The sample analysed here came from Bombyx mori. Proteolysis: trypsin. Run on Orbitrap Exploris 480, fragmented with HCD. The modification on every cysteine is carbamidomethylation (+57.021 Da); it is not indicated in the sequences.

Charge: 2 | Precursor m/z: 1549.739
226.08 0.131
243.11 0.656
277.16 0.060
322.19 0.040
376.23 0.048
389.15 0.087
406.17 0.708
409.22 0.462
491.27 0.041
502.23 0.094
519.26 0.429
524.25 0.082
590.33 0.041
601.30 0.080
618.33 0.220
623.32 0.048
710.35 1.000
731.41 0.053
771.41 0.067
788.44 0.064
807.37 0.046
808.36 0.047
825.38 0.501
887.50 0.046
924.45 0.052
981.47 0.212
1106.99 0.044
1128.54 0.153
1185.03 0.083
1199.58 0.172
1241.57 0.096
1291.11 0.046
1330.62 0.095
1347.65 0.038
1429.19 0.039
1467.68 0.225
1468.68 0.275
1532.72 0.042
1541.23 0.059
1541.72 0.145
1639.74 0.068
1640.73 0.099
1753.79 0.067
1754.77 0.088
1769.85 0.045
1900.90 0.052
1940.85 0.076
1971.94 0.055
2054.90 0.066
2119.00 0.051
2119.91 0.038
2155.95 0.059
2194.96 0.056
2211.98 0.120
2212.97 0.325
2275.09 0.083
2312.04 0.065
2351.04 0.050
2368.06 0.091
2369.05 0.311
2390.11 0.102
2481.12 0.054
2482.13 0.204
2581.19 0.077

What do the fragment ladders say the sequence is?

The precursor m/z of 1549.739 at charge 2+ translates to a neutral mass of 3097.463 Da.

y series, C-terminal end first, starting from the mass of water plus a proton (19.018):
y2 322.19: +303.17 = possibly F + R
y3 409.22: +87.03 = S
y4 524.25: +115.03 = D
y5 623.32: +99.07 = V
y6 710.35: +87.03 = S
y7 825.38: +115.03 = a mass that would fit D
y8 924.45: +99.07 = V
y9 981.47: +57.02 = G
y10 1128.54: +147.07 = F
y11 1199.58: +71.04 = A
y12 1330.62: +131.04 = M
y13 1467.68: +137.06 = H
y? 2211.98: +744.30 = unidentified residues
y? 2368.06: +156.08 = possibly G + V
How far from the last y ion to MH+? 730.41 = unidentified residues

The b-ion series, read from the N-terminus, with a start of 1.007 (one proton):
b2 243.11: +242.10 = possibly N + Q
b3 406.17: +163.06 = Y
b4 519.26: +113.09 = L/I
b5 618.33: +99.07 = V
b6 731.41: +113.08 = L/I
b7 788.44: +57.03 = G
b8 887.50: +99.06 = V

Putting the steps together: <242.10>YLVLGV<744.30>HMAFGV<115.03>SVDS<303.17>. This is not a full sequence. Leu and Ile weigh the same, so both are written L.

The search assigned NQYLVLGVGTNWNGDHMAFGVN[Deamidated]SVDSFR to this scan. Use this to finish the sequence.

- NQ: calculated 242.102, observed 242.10
- GTNWNGD: calculated 744.283, observed 744.30
- N[Deamidated]: calculated 115.027, observed 115.03
- FR: calculated 303.170, observed 303.17
Calculated mass 3097.435 Da; observed 3097.463 Da.

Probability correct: 99%
Fragment matches:
| m/z | ion |
|---|---|
| 226.08 | b2-NH3 |
| 243.11 | b2 |
| 277.16 | int YL |
| 322.19 | y2 |
| 376.23 | int YLV |
| 389.15 | b3-NH3 |
| 406.17 | b3 |
| 409.22 | y3 |
| 491.27 | a4 |
| 502.23 | b4-NH3 |
| 519.26 | b4 |
| 524.25 | y4 |
| 590.33 | a5 |
| 601.30 | b5-NH3 |
| 618.33 | b5 |
| 623.32 | y5 |
| 710.35 | y6 |
| 731.41 | b6 |
| 771.41 | b7-NH3 |
| 788.44 | b7 |
| 807.37 | y7-H2O |
| 808.36 | y7-NH3 |
| 825.38 | y7 |
| 887.50 | b8 |
| 924.45 | y8 |
| 981.47 | y9 |
| 1128.54 | y10 |
| 1199.58 | y11 |
| 1330.62 | y12 |
| 1467.68 | y13 |
| 1468.68 | y13+i |
| 1541.23 | parent-NH3^2 |
| 1541.72 | parent-NH3^2+i |
| 2211.98 | y20 |
| 2351.04 | y22-NH3 |
| 2368.06 | y22 |